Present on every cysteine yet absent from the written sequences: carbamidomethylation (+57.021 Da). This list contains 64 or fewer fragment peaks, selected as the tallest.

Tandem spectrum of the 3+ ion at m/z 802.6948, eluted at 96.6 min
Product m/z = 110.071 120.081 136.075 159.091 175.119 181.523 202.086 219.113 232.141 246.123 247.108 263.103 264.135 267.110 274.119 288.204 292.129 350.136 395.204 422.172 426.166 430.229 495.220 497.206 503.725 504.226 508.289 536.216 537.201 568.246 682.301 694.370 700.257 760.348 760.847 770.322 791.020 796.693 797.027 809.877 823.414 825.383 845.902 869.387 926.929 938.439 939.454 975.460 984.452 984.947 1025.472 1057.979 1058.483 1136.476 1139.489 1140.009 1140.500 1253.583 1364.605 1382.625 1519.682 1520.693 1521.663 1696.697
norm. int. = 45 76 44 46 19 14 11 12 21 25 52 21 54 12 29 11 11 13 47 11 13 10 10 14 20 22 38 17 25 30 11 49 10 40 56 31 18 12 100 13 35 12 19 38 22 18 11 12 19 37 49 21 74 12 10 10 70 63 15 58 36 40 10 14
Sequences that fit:
1. QYFDYAVHELDSDEWLYGR (confident)
Modifications: none; Formula: C111H148N26O35; Theoretical neutral mass: 2405.0600 Da; Error: +1.1 ppm; Backbone bonds with an ion: 16 of 18; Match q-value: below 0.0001; Neutral mass: 2405.063 Da; Order not fixed by the main ion series: Q1-Y2, Y5-A6
Assignments: immonium H at 110.07 | immonium F at 120.08 | immonium Y at 136.08 | immonium W at 159.09 | y(1) at 175.12 | y(2) at 232.14 | internal FD at 263.10 | a(2) at 264.14 | internal HE at 267.11 | b(2)-H2O at 274.12 | b(2) at 292.13 | internal DYA at 350.14 | y(3) at 395.20 | b(3)-NH3 at 422.17 | internal YFD at 426.17 | internal HELD at 495.22 | internal FDYA at 497.21 | b(8)-H2O(2+) at 503.73 | b(8)-H2O(2+) M+1 at 504.23 | y(4) at 508.29 | b(4)-H2O at 536.22 | b(4)-NH3 at 537.20 | b(9)-H2O(2+) at 568.25 | b(11)-H2O(2+) at 682.30 | y(5) at 694.37 | b(5)-NH3 at 700.26 | y(12)(2+) at 760.35 | y(12)(2+) M+1 at 760.85 | b(6)-H2O at 770.32 | parent-H2O(3+) at 796.69 | parent-NH3(3+) at 797.03 | y(13)(2+) at 809.88 | y(6) at 823.41 | b(7)-H2O at 869.39 | y(15)(2+) at 926.93 | y(7) at 938.44 | y(16)(2+) at 984.45 | y(16)(2+) M+1 at 984.95 | y(8) at 1025.47 | y(17)(2+) at 1057.98 | b(9)-NH3 at 1136.48 | y(9) at 1140.50 | y(10) at 1253.58 | y(11) at 1382.63 | y(12) at 1519.68 | y(12) M+1 at 1520.69

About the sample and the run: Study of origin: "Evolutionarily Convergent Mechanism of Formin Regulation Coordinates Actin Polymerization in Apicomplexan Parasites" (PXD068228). Organism: Toxoplasma gondii ME49. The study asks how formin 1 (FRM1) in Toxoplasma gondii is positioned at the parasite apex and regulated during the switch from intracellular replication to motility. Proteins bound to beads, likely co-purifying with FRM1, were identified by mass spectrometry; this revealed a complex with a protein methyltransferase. Conditions of this sample: strain: ME49; extract: in-gel tryptic digest. Proteolysis was carried out with trypsin. Note that the instrument was Orbitrap Eclipse.